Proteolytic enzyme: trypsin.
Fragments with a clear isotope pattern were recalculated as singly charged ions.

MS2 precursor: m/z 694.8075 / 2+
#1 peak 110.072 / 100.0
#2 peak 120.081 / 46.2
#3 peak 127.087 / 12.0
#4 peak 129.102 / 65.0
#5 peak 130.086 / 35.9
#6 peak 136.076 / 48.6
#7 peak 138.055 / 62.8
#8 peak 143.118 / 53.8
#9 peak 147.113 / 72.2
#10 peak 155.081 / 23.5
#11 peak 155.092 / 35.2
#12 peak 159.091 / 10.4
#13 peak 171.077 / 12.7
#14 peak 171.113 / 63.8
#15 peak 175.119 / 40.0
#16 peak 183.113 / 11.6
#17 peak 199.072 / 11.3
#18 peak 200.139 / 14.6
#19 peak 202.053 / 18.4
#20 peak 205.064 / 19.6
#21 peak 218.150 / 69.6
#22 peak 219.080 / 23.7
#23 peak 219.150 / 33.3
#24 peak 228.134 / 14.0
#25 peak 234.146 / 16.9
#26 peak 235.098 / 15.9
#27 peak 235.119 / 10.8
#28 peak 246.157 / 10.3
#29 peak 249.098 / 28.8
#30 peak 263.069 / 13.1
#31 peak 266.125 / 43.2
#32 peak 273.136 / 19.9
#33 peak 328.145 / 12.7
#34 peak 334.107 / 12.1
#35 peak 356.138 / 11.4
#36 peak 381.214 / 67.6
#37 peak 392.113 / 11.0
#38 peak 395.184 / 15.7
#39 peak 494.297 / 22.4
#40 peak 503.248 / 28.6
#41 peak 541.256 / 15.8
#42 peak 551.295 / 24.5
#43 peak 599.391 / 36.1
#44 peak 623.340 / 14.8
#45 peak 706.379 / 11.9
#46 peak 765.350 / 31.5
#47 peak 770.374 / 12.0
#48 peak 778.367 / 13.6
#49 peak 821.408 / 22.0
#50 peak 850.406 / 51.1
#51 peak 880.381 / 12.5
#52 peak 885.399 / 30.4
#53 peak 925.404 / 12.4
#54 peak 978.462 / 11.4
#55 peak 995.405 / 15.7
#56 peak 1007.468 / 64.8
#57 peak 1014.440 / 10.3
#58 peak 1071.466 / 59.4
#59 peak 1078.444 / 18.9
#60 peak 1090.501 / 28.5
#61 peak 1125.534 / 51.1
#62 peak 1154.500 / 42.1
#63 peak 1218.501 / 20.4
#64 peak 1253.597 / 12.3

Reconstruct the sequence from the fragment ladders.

Precursor: m/z 694.8075; charge: 2+; neutral mass: 1387.600 Da.

Series: y; read from: C-terminus; start: water plus a proton (19.018):
y1 147.113: +128.095 = K
y2 218.150: +71.037 = A
y3 381.214: +163.064 = Y
y4 494.297: +113.083 = L/I
y5 623.340: +129.043 = E
y6 770.374: +147.034 = M(+15.99)
y7 885.399: +115.025 = D
y8 1014.440: +129.041 = E
y9 1071.466: +57.026 = G
y10 1218.501: +147.035 = M(+15.99)
The gap from the last y ion to the whole peptide (MH+) is 170.11, which corresponds to a gap consistent with A + V, or G + L/I

The steps fix [170.11 Da]M(ox)GEDM(ox)ELYAK, where a mass stands for residues that they leave open. Each L may be isoleucine.

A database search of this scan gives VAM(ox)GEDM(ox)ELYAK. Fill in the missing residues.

VA accounts for the 170.11 gap (calc. 170.106).
Whole peptide: calculated 1387.600 Da, measured 1387.600.

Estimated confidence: 99%
Fragment matches: 147.113 y1, 218.150 y2, 381.214 y3, 129.102 y1-H2O, 1007.468 y9-CH4SO, 171.113 b2, 1071.466 y9, 143.118 a2, 136.076 immonium Y, 1154.500 y10-CH4SO, 130.086 y1-NH3, 885.399 y7, 494.297 y4, 821.408 y7-CH4SO, 1218.501 y10, 623.340 y5, 200.139 y2-H2O, 334.107 int. M(ox)GE, 770.374 y6, 706.379 y6-CH4SO, 392.113 int. EDM(ox), 1014.440 y8